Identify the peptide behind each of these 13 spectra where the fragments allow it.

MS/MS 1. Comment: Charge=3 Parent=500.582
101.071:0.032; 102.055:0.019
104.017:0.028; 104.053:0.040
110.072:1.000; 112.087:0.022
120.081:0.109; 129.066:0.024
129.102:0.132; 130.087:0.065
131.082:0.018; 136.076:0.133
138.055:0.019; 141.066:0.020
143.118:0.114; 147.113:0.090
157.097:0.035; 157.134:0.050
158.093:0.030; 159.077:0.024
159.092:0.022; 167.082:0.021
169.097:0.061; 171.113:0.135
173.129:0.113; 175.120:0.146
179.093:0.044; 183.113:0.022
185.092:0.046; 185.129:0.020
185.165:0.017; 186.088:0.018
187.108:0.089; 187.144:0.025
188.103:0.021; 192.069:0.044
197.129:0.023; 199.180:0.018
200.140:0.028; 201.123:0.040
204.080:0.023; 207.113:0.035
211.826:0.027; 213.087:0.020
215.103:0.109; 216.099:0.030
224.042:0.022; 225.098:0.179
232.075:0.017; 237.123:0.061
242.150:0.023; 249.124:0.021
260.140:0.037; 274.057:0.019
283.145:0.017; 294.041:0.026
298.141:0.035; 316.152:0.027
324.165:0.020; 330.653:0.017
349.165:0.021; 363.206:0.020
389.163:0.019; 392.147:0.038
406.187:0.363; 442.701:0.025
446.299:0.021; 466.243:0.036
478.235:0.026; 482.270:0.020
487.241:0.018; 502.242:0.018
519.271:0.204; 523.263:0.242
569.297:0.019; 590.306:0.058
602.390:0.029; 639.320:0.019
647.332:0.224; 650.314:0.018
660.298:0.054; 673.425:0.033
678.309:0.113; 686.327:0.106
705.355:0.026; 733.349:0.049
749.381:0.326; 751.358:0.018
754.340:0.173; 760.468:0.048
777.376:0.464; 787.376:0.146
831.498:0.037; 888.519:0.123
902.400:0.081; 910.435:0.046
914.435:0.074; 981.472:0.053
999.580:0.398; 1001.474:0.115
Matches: {"KAYFEDVGALGC[+71.0371]R": "90%"}
Species: Bacillus subtilis
What each peak is: 102.055 -> immonium E; 112.087 -> immonium R-NH3; 120.081 -> immonium F; 136.076 -> immonium Y; 158.093 -> y1-NH3; 175.120 -> y1; 183.113 -> b2-NH3; 200.140 -> b2; 242.150 -> int. GAL; 260.140 -> y4(2+); 324.165 -> y6(2+); 349.165 -> y2; 363.206 -> b3; 389.163 -> y3-NH3; 392.147 -> int. FED; 406.187 -> y3; 502.242 -> y4-NH3; 519.271 -> y4; 590.306 -> y5; 639.320 -> b5; 647.332 -> y6; 686.327 -> y12(2+); 754.340 -> b6; 910.435 -> b8; 981.472 -> b9

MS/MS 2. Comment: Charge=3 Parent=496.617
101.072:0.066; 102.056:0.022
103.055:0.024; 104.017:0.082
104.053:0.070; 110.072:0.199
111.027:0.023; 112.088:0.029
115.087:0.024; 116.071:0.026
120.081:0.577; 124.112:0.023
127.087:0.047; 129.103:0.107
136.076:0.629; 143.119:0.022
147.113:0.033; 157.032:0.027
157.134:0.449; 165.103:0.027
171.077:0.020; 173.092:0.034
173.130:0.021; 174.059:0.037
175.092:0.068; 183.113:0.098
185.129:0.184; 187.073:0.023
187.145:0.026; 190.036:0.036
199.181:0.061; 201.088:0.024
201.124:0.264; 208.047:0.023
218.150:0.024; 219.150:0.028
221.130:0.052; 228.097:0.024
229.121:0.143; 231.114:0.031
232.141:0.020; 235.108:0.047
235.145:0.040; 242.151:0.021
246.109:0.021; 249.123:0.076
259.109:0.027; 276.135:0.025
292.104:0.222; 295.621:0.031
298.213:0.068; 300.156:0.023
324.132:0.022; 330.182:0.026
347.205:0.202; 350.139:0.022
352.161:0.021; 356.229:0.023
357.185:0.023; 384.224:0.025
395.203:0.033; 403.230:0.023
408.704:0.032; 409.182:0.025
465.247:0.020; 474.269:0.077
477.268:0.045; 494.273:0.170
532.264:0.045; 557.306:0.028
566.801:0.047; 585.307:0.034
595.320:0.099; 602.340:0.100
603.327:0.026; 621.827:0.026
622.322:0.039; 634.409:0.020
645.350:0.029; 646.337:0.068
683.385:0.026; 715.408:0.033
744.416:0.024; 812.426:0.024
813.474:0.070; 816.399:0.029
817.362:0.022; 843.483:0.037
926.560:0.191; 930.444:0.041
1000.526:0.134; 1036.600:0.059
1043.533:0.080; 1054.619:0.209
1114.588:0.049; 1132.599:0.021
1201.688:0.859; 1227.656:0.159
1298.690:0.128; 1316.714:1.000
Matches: unknown

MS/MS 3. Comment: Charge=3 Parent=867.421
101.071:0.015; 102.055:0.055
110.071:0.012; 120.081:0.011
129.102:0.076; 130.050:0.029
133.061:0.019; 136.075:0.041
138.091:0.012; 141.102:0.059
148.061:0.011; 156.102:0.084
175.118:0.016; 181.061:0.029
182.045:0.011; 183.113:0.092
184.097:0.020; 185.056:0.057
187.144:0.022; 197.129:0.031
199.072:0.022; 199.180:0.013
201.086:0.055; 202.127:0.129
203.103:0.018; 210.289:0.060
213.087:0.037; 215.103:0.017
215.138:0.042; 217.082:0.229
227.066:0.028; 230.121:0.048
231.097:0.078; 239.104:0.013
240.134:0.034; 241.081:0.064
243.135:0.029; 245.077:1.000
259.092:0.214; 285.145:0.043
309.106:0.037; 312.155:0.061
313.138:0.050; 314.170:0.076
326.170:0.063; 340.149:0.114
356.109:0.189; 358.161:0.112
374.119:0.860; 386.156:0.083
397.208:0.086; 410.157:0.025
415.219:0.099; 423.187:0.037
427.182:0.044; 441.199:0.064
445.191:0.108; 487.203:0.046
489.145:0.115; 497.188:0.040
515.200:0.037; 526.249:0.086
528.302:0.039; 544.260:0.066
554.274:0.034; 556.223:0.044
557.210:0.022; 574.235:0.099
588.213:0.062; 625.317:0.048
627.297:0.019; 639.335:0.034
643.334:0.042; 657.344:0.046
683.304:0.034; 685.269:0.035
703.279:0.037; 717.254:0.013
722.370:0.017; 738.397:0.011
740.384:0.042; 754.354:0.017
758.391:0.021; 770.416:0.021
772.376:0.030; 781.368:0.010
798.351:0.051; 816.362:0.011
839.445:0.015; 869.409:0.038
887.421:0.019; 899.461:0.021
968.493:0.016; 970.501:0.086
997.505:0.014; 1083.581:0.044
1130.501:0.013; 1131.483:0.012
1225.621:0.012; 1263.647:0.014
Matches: unassigned

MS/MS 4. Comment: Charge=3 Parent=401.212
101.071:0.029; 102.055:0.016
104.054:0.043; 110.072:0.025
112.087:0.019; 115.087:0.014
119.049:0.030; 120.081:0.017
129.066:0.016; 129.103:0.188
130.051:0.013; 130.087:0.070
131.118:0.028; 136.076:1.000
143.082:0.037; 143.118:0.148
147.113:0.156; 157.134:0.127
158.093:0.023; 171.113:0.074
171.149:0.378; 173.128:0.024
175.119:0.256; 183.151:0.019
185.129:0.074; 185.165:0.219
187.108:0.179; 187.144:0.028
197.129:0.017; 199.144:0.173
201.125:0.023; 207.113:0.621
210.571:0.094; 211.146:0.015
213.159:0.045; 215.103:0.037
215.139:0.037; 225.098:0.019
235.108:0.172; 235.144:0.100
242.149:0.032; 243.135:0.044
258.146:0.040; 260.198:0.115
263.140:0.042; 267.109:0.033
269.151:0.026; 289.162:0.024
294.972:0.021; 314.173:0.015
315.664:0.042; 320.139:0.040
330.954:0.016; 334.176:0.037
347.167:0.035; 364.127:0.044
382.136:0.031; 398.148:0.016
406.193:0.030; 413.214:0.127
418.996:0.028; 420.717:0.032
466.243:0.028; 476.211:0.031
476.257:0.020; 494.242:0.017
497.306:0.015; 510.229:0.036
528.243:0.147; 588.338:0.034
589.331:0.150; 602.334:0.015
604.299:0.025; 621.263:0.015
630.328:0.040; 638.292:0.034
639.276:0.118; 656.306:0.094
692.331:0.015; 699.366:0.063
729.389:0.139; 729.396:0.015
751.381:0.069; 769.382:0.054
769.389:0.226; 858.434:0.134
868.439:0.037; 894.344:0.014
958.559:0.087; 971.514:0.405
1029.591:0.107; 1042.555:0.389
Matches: {"AYVVLQN[Deamidated]HEK": "99%"}
Modified residues: deamidation on N7
Molecular formula: C54H84N14O17
Intensity explained: 39%
Species: Bacillus subtilis
What each peak is: 101.071 -> immonium Q; 102.055 -> immonium E; 110.072 -> immonium H; 129.103 -> y1-H2O; 130.087 -> y1-NH3; 136.076 -> immonium Y; 147.113 -> y1; 207.113 -> y3(2+); 235.108 -> b2; 258.146 -> y2-H2O; 320.139 -> y5-NH3(2+); 334.176 -> b3; 364.127 -> int. N[Deamidated]HE-H2O; 382.136 -> int. N[Deamidated]HE; 413.214 -> y3; 510.229 -> y4-H2O; 528.243 -> y4; 638.292 -> y5-H2O; 639.276 -> y5-NH3; 656.306 -> y5; 751.381 -> y6-H2O; 769.382 -> y6

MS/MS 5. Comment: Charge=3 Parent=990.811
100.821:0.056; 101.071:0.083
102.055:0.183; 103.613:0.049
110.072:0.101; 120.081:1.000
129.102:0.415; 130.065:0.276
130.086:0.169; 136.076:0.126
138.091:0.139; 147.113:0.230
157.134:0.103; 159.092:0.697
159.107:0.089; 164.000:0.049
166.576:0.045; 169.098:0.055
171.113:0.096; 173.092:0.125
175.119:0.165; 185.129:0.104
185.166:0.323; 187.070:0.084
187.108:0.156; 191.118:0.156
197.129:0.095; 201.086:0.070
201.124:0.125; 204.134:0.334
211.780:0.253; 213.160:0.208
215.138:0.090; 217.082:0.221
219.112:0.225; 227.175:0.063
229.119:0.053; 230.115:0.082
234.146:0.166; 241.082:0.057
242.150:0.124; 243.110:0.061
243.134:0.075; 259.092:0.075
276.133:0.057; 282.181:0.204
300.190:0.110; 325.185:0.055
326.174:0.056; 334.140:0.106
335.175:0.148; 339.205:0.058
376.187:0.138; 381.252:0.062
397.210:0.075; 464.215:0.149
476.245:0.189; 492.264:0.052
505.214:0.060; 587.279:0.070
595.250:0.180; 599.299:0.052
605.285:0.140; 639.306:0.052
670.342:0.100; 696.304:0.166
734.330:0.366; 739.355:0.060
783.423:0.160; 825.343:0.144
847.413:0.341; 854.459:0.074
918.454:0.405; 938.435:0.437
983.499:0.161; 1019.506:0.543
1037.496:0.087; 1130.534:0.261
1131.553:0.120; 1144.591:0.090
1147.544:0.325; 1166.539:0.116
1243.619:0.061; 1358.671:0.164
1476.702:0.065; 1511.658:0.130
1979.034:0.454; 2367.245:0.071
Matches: {"SPKVEEIAEFLDVSEEEVLETMEMGK via the M+2 peak": "99%"}
Modified residues: none
Molecular formula: C128H206N28O48S2
Intensity explained: 38%
Species: Bacillus subtilis
What each peak is: 102.055 -> immonium E; 120.081 -> immonium F; 129.102 -> y1-H2O; 130.086 -> y1-NH3; 147.113 -> y1; 187.108 -> y2-NH3; 204.134 -> y2; 335.175 -> y3; 376.187 -> int. FLD; 464.215 -> y4; 492.264 -> b9(2+); 595.250 -> y5; 670.342 -> b6; 696.304 -> y6; 783.423 -> b7; 825.343 -> y7; 854.459 -> b8; 938.435 -> y8; 983.499 -> b9; 1019.506 -> y9-H2O; 1037.496 -> y9; 1166.539 -> y10; 1358.671 -> b12; 1511.658 -> y13

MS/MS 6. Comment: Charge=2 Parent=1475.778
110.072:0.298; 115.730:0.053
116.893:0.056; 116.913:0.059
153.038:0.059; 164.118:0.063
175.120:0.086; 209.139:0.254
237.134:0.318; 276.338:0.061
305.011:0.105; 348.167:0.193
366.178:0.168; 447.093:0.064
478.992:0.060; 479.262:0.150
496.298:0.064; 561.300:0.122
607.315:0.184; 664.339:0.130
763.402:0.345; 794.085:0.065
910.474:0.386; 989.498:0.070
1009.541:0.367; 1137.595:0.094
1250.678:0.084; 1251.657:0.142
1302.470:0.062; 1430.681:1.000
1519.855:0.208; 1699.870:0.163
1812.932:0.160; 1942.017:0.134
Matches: {"HVELQGVFVQIGLVPNTEWLEGTVER via the M+1 peak": "99%"}
Modified residues: none
Molecular formula: C134H209N35O40
Intensity explained: 82%
Species: Bacillus subtilis
What each peak is: 110.072 -> immonium H; 175.120 -> y1; 209.139 -> a2; 237.134 -> b2; 348.167 -> b3-H2O; 366.178 -> b3; 479.262 -> b4; 561.300 -> y5; 607.315 -> b5; 664.339 -> b6; 763.402 -> b7; 910.474 -> b8; 989.498 -> y8; 1009.541 -> b9; 1137.595 -> b10; 1250.678 -> b11; 1430.681 -> y12; 1519.855 -> b14; 1699.870 -> y15; 1812.932 -> y16

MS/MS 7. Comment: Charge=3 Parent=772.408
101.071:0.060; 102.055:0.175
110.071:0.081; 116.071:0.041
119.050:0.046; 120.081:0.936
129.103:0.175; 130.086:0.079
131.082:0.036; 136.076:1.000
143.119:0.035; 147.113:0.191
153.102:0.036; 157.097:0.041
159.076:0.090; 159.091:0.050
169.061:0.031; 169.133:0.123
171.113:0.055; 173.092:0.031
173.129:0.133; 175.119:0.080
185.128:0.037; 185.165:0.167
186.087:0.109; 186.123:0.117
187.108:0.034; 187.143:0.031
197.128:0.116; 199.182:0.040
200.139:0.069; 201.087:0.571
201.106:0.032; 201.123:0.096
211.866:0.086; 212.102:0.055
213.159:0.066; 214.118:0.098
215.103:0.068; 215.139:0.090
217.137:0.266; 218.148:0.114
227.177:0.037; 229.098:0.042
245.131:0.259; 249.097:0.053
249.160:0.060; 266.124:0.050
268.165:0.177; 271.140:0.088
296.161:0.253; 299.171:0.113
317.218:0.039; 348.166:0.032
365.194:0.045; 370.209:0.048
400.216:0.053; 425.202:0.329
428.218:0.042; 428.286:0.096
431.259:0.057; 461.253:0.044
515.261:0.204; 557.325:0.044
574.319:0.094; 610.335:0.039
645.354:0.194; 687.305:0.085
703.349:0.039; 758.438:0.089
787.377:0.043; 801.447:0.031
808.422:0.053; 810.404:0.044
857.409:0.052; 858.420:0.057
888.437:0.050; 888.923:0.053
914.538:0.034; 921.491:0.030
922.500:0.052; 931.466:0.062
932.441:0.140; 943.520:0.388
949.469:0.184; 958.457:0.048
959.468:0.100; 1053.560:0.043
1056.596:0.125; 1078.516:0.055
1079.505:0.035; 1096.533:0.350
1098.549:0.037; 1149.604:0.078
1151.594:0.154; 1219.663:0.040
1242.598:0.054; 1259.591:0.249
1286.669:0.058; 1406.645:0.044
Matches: {"QHVLENLDFYLGQLAE[Methyl]NVAK": "90%"}
Modified residues: methylation on E16
Molecular formula: C105H163N27O32
Intensity explained: 56%
Species: Bacillus subtilis
What each peak is: 101.071 -> a1; 102.055 -> immonium E; 110.071 -> immonium H; 120.081 -> immonium F; 129.103 -> y1-H2O; 130.086 -> y1-NH3; 136.076 -> immonium Y; 143.119 -> int. LG-CO; 147.113 -> y1; 171.113 -> int. LG; 185.128 -> int. LA; 185.165 -> int. VL-CO; 186.087 -> int. GQ; 186.123 -> int. NV-CO; 187.108 -> int. AE[Methyl]-CO; 200.139 -> y2-H2O; 201.123 -> y2-NH3; 213.159 -> int. VL; 214.118 -> int. NV; 215.103 -> int. AE[Methyl]; 218.148 -> y2; 249.097 -> b2-NH3; 266.124 -> b2; 299.171 -> int. LGQ; 317.218 -> y3; 348.166 -> b3-NH3; 365.194 -> b3; 370.209 -> int. GQLA; 431.259 -> y4; 461.253 -> b4-NH3; 574.319 -> y5; 610.335 -> y11(2+); 645.354 -> y6; 703.349 -> b6-H2O; 758.438 -> y7; 931.466 -> b8-H2O; 932.441 -> b8-NH3; 943.520 -> y9; 949.469 -> b8; 1056.596 -> y10; 1078.516 -> b9-H2O; 1079.505 -> b9-NH3; 1096.533 -> b9; 1219.663 -> y11; 1259.591 -> b10

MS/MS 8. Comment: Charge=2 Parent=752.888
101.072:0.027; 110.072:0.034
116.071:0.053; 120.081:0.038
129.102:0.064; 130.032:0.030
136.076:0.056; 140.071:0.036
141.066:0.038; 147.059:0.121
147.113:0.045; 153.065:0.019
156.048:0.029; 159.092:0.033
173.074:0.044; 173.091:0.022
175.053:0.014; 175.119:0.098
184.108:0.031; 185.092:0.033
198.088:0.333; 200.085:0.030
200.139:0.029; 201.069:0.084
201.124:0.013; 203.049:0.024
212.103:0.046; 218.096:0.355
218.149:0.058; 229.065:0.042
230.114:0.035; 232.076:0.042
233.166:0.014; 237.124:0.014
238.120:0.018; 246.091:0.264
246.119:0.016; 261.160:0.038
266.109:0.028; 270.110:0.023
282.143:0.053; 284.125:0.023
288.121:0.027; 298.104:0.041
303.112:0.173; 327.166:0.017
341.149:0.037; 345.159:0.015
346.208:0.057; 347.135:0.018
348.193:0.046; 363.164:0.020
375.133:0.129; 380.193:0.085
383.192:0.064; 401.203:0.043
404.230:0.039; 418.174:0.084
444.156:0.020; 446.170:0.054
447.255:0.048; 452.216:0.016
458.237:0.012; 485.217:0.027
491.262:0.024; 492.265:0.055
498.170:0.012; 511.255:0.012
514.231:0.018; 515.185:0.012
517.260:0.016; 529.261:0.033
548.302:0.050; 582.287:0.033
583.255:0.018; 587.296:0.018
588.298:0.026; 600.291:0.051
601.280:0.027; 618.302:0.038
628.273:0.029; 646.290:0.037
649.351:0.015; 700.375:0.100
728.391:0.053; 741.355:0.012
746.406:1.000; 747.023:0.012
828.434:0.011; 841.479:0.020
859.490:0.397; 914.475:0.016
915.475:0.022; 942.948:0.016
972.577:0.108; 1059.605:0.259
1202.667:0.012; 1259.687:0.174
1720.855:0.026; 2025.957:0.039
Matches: {"AC[+71.0371]GE[+14.0157]SIIPTTTGAAK": "40%", "another sequence or form": "60%"}
What each peak is: 129.102 -> y1-H2O; 147.113 -> y1; 200.139 -> y2-H2O; 201.124 -> y2-NH3; 212.103 -> int. TGA-H2O; 218.096 -> a2; 218.149 -> y2; 230.114 -> int. TGA; 232.076 -> int. C[+71.0371]G; 246.091 -> b2; 270.110 -> int. GE[+14.0157]S-H2O; 288.121 -> int. GE[+14.0157]S; 303.112 -> b3; 346.208 -> y4; 375.133 -> int. C[+71.0371]GE[+14.0157]; 401.203 -> int. GE[+14.0157]SI; 418.174 -> a4; 446.170 -> b4; 447.255 -> y5; 529.261 -> int. PTTTGA; 548.302 -> y6; 628.273 -> b6-H2O; 646.290 -> b6; 649.351 -> y7; 728.391 -> y8-H2O; 741.355 -> b7-H2O; 746.406 -> y8; 841.479 -> y9-H2O; 859.490 -> y9; 972.577 -> y10; 1059.605 -> y11; 1202.667 -> y12; 1259.687 -> y13

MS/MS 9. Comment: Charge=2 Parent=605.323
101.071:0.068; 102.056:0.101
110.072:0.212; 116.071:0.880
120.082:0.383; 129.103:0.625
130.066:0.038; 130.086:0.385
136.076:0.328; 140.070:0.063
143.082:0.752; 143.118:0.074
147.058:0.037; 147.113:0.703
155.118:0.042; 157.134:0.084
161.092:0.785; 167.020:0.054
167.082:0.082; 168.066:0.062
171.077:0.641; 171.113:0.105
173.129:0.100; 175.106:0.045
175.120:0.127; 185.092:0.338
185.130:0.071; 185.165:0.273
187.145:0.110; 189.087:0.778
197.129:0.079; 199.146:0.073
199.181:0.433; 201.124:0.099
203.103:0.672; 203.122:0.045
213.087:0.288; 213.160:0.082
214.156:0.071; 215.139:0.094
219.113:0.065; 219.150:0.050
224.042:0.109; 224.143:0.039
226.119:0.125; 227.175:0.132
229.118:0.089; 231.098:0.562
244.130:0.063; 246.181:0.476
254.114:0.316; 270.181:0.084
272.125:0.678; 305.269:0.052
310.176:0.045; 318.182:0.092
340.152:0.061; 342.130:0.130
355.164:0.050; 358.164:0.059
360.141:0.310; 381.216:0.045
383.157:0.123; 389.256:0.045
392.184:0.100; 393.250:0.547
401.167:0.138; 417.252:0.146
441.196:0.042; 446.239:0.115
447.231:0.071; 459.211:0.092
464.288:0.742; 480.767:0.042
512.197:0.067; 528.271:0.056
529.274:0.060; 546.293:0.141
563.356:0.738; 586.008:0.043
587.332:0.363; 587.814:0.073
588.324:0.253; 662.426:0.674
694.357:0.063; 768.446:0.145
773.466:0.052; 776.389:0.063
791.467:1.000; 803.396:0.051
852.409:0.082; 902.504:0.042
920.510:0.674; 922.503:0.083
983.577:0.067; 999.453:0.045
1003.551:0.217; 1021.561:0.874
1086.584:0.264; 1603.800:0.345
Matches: {"STTEEVVAFVK": "99%"}
Modified residues: none
Molecular formula: C54H88N12O19
Intensity explained: 64%
Species: Bacillus subtilis
Termini: one end was not made by the enzyme
What each peak is: 102.056 -> immonium E; 120.082 -> immonium F; 129.103 -> y1-H2O; 130.086 -> y1-NH3; 143.118 -> int. VA-CO; 147.113 -> y1; 161.092 -> a2; 171.077 -> b2-H2O; 171.113 -> int. VA; 185.092 -> int. TT-H2O; 189.087 -> b2; 199.146 -> int. VV; 201.124 -> int. EV-CO; 203.103 -> int. TT; 213.087 -> int. TE-H2O; 219.113 -> int. AF; 229.118 -> int. EV; 231.098 -> int. TE; 246.181 -> y2; 270.181 -> int. VVA; 272.125 -> b3-H2O; 318.182 -> int. VAF; 340.152 -> int. EEV-H2O; 342.130 -> int. TEE-H2O; 358.164 -> int. EEV; 360.141 -> int. TEE; 393.250 -> y3; 401.167 -> b4-H2O; 417.252 -> int. VVAF; 459.211 -> int. TEEV; 464.288 -> y4; 563.356 -> y5; 662.426 -> y6; 791.467 -> y7; 902.504 -> y8-H2O; 920.510 -> y8; 1003.551 -> y9-H2O; 1021.561 -> y9

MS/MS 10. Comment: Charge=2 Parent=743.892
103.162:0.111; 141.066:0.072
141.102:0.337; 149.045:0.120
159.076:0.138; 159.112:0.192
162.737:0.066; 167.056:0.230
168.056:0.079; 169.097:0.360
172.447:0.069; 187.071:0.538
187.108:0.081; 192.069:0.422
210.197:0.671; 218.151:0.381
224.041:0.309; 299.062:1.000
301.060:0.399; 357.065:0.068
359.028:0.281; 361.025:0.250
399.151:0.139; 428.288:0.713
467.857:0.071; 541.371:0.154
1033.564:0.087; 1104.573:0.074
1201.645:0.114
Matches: unknown

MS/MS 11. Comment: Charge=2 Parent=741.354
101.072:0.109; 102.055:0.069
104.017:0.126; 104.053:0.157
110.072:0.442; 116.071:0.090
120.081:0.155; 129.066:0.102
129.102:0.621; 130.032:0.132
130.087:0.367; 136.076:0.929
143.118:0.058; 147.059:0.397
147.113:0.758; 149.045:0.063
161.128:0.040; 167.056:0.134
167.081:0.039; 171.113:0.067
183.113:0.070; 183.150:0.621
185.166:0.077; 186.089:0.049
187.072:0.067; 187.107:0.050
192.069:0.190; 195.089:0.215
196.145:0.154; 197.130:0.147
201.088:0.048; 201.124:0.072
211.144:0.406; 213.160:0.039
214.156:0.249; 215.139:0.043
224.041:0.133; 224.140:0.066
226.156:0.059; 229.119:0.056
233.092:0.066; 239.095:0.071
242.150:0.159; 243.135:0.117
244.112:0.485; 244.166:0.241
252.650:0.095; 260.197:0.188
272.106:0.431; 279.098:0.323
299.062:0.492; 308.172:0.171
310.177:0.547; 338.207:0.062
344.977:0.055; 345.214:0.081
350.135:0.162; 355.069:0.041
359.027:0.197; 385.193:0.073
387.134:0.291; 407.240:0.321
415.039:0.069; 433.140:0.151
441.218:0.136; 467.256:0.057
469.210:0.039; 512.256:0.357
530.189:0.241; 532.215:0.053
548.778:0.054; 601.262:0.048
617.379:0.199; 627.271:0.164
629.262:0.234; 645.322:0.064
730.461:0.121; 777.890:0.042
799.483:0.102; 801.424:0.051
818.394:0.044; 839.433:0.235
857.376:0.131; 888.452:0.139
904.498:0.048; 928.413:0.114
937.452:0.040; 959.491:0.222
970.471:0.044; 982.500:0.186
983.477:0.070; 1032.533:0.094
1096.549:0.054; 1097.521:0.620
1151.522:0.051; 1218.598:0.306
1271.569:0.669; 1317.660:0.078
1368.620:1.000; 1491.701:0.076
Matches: {"IPC[+71.0371]DE[+14.0157]VIDAMYK": "40%", "another sequence or form": "60%"}
What each peak is: 104.053 -> immonium M; 129.102 -> y1-H2O; 130.087 -> y1-NH3; 136.076 -> immonium Y; 147.113 -> y1; 183.150 -> a2; 211.144 -> b2; 310.177 -> y2; 385.193 -> b3; 387.134 -> int. PC[+71.0371]D; 433.140 -> int. C[+71.0371]DE[+14.0157]; 441.218 -> y3; 512.256 -> y4; 530.189 -> int. PC[+71.0371]DE[+14.0157]; 629.262 -> int. PC[+71.0371]DE[+14.0157]V; 839.433 -> y7; 982.500 -> y8; 1097.521 -> y9; 1271.569 -> y10; 1368.620 -> y11

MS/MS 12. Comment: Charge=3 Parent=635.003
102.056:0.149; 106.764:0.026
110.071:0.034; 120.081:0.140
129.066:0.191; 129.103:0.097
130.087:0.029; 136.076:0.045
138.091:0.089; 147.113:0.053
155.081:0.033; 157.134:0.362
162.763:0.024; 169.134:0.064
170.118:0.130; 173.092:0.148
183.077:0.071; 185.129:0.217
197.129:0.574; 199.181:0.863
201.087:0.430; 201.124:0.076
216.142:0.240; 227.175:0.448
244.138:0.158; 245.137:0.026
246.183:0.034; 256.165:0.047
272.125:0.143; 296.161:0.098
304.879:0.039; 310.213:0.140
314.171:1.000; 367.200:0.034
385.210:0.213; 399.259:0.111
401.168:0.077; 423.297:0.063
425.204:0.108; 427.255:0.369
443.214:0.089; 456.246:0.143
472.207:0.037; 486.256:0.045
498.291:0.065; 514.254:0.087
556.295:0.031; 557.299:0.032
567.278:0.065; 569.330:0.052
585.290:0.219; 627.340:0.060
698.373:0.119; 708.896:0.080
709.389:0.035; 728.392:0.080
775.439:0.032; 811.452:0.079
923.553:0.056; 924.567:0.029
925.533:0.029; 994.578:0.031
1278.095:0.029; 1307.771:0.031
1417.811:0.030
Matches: {"QE[Methyl]ELLEINKQNQQFK": "40%", "another sequence or form": "60%"}
What each peak is: 102.056 -> immonium E; 120.081 -> immonium F; 129.103 -> y1-H2O; 130.087 -> y1-NH3; 147.113 -> y1; 272.125 -> b2; 401.168 -> b3; 486.256 -> a4; 514.254 -> b4; 556.295 -> b9(2+); 627.340 -> b5

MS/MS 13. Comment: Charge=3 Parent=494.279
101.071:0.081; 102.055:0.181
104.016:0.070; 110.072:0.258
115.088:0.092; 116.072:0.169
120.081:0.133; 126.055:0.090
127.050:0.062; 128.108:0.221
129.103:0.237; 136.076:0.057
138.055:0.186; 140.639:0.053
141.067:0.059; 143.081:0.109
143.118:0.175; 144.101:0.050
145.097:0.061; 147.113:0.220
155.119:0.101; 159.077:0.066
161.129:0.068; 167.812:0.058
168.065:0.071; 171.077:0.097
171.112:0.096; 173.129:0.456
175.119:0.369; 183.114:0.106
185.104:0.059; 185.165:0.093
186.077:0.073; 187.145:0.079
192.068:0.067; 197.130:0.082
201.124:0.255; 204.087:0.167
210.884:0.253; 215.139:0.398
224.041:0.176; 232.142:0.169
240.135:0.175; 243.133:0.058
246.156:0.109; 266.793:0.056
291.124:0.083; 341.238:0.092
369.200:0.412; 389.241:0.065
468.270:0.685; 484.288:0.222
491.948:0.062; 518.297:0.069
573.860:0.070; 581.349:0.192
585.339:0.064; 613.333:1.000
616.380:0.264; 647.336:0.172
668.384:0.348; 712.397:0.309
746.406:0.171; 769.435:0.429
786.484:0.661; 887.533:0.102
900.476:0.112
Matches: {"RLAE[Methyl]EVTSLVHGR": "55%", "R[Methyl]LAEEVTSLVHGR": "35%", "another sequence or form": "10%"}
The site of the modification is ambiguous.
Species: Bacillus subtilis
What each peak is (first sequence): 102.055 -> immonium E; 110.072 -> immonium H; 175.119 -> y1; 185.104 -> y3(2+); 232.142 -> y2; 369.200 -> y3; 468.270 -> y4; 484.288 -> b4; 581.349 -> y5; 585.339 -> a5; 613.333 -> b5; 668.384 -> y6; 712.397 -> b6; 769.435 -> y7; 900.476 -> b8

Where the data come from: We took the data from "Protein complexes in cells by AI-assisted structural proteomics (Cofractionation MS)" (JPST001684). This sample is of Bacillus subtilis subsp. subtilis str. 168 origin. The peptides come from proteins digested with trypsin. The instrument used was Q Exactive.